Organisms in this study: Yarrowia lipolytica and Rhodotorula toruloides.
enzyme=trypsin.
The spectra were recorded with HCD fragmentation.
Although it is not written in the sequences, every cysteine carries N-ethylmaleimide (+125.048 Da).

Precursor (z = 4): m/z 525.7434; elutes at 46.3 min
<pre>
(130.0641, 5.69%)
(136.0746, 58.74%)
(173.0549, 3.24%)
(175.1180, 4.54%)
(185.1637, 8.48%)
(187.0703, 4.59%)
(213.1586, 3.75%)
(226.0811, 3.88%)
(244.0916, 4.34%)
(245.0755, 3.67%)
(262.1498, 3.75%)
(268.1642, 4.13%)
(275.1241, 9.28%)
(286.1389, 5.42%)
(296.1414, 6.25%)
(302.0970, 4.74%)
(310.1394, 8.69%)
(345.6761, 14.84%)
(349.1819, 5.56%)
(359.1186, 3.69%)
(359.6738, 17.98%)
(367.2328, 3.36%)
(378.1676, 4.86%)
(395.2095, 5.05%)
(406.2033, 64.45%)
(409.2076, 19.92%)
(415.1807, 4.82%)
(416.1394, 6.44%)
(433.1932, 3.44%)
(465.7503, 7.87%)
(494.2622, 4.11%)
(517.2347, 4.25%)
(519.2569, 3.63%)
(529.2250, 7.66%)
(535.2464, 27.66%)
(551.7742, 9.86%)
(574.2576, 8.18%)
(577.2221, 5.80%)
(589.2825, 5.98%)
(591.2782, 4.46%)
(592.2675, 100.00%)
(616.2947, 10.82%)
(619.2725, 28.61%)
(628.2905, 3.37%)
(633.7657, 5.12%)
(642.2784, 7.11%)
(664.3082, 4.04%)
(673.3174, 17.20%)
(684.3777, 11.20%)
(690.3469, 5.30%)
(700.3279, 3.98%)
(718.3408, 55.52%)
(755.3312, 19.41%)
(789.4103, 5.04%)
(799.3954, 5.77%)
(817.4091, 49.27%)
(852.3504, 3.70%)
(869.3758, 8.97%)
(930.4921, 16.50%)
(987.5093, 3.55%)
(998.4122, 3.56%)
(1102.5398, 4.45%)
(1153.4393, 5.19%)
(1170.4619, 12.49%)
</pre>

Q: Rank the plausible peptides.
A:
  HHTGWVVIGDENYGEGSSR [0.99]

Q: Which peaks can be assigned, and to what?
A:
ion	m/z
immonium Y	136.0746
int GD	173.0549
y1	175.1180
int VI-CO	185.1637
int GE	187.0703
int VI	213.1586
int EN-H2O	226.0811
int EN	244.0916
int DE	245.0755
y2	262.1498
b2	275.1241
int IGD	286.1389
int GDE	302.0970
b5 2+	310.1394
y3	349.1819
int DEN	359.1186
b6 2+	359.6738
y7 2+	378.1676
y4	406.2033
b7 2+	409.2076
b4-H2O	415.1807
int GDEN	416.1394
b4	433.1932
b8 2+	465.7503
b9 2+	494.2622
y5-H2O	517.2347
y5	535.2464
b10 2+	551.7742
y6-H2O	574.2576
y11-NH3 2+	577.2221
a5	591.2782
y6	592.2675
b11 2+	616.2947
b5	619.2725
y12-NH3 2+	633.7657
y12 2+	642.2784
b12-H2O 2+	664.3082
b12 2+	673.3174
a6	690.3469
b6-H2O	700.3279
b6	718.3408
y7	755.3312
a7	789.4103
b7-H2O	799.3954
b7	817.4091
y8-NH3	852.3504
y8	869.3758
b8	930.4921
b9	987.5093
y9	998.4122
b10	1102.5398
y11-NH3	1153.4393
y11	1170.4619